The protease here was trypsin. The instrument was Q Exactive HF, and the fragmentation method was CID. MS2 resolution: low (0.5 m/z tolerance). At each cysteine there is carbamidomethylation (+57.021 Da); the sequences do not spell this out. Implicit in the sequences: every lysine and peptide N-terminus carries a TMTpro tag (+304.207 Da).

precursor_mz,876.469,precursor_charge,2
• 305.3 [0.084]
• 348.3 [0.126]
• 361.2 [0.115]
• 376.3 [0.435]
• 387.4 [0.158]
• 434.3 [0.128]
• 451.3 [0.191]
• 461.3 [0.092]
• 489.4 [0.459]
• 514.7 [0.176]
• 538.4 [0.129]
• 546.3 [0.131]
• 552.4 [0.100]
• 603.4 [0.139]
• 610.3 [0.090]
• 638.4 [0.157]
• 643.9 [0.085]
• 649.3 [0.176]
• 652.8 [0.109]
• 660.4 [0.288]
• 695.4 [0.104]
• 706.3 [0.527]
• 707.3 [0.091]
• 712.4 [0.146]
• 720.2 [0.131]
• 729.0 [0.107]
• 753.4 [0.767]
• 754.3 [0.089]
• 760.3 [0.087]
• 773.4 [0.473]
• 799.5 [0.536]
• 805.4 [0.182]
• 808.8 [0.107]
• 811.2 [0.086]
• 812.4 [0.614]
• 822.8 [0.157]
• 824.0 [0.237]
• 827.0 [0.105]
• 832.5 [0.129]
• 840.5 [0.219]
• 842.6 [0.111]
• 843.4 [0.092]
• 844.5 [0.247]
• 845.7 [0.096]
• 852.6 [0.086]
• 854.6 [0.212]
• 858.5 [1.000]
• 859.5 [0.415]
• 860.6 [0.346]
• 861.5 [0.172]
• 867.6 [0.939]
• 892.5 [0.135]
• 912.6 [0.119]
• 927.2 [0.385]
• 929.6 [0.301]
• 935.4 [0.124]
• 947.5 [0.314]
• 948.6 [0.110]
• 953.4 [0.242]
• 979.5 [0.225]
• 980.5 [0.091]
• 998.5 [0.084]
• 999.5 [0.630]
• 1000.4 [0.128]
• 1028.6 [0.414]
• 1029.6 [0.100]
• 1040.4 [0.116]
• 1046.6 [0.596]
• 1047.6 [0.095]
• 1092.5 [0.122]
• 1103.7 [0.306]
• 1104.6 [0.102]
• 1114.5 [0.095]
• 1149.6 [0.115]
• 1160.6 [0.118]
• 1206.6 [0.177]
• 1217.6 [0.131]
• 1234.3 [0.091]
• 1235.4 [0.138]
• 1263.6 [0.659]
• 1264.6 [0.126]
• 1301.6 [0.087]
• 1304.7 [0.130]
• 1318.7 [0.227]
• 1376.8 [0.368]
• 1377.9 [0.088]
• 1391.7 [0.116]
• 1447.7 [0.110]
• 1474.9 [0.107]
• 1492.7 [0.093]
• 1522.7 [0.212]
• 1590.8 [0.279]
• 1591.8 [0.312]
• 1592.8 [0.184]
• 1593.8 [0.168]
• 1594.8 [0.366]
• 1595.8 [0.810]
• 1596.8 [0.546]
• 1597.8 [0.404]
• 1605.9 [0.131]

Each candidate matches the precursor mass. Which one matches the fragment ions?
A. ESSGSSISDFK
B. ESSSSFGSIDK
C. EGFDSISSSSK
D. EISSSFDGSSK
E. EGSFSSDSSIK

C - EGFDSISSSSK. Looking at matched b and y ions, we get 5 for A, 6 for B, 15 for C, 7 for D and 6 for E.

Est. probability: 99%
Peaks accounted for:
- y1, 451.3
- y2, 538.4
- y4, 712.4
- y5, 799.5
- y6, 912.6
- y7, 999.5
- y8, 1114.5
- y10, 1318.7
- b1, 434.3
- b3, 638.4
- b4, 753.4
- b5, 840.5
- b6, 953.4
- b7, 1040.4
- b10, 1301.6
- y4-NH3, 695.4
- b6-H2O, 935.4
- a3, 610.3
- precursor-H2O 2+, 867.6
- b4 iso1, 754.3
- y7 iso1, 1000.4